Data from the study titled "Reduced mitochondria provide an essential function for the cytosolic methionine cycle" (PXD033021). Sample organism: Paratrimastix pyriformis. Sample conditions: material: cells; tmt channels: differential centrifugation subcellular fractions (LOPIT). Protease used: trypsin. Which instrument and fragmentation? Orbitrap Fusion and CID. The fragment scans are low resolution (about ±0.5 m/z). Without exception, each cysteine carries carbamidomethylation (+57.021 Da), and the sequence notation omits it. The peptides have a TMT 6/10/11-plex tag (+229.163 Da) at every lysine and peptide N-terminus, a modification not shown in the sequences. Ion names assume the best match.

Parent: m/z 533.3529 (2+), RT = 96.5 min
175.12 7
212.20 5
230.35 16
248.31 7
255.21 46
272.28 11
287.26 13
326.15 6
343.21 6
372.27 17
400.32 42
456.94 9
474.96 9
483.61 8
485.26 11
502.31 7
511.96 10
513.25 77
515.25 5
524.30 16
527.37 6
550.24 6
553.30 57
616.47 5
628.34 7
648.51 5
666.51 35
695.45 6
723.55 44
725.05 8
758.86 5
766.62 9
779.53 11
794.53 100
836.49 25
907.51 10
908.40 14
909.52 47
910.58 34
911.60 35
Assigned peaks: 175.12 y1, 272.28 y2, 343.21 y3, 553.30 y5, 666.51 y6, 779.53 y7, 287.26 b1, 400.32 b2, 513.25 b3, 723.55 b5, 794.53 b6, 255.21 y2-NH3, 326.15 y3-NH3, 648.51 y6-H2O, 372.27 a2, 485.26 a3, 695.45 a5, 766.62 a6, 524.30 precursor-H2O(2+)
Peptide: GIIPLAPR
Confidence in the match: 0.99
Next best: n/a
Chemical formula: C47[13C]4H89N12[15N]O11
Share of listed intensity explained: 65%
Protein's organism: Paratrimastix pyriformis
Observed mass: 1064.691 Da
Order taken from the database: P4-L5